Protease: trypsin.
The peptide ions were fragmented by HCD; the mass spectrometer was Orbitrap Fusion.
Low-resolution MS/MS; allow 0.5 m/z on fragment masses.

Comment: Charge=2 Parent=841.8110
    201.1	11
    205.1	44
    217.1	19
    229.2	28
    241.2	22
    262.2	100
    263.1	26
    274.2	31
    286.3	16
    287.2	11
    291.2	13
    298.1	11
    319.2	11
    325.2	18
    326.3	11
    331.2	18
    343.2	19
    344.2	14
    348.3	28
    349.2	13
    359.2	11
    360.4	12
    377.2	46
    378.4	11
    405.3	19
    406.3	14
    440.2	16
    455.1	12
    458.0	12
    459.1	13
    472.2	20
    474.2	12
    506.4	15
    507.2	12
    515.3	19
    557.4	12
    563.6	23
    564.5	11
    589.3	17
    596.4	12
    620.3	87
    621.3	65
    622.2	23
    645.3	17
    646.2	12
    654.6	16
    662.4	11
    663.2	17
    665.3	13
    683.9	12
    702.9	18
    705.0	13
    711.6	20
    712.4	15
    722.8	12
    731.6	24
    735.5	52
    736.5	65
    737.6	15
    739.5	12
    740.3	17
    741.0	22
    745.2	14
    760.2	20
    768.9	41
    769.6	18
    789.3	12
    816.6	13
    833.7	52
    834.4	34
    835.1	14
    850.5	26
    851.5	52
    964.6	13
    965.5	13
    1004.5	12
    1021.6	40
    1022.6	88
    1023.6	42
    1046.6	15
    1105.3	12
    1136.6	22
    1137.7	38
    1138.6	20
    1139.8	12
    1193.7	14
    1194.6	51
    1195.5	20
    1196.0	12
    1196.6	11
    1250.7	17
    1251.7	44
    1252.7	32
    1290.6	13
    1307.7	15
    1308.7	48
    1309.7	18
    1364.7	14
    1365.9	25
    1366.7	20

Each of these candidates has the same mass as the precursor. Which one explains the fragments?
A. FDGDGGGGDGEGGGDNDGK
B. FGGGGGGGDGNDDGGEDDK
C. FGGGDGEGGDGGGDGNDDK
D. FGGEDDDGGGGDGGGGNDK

B

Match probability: 99%
Peak annotations: 262.2 y2 or b3; 620.3 y6; 735.5 y7; 377.2 y3; 205.1 b2; 1021.6 y10; 348.3 a5; 850.5 y8; 1136.6 y11; 472.2 b7-H2O; 405.3 a6; 506.4 y4; 1307.7 y14; 1364.7 y15; 964.6 y9; 291.2 a4; 1004.5 y10-NH3; 378.4 y3 isotope; 662.4 b9; 319.2 b4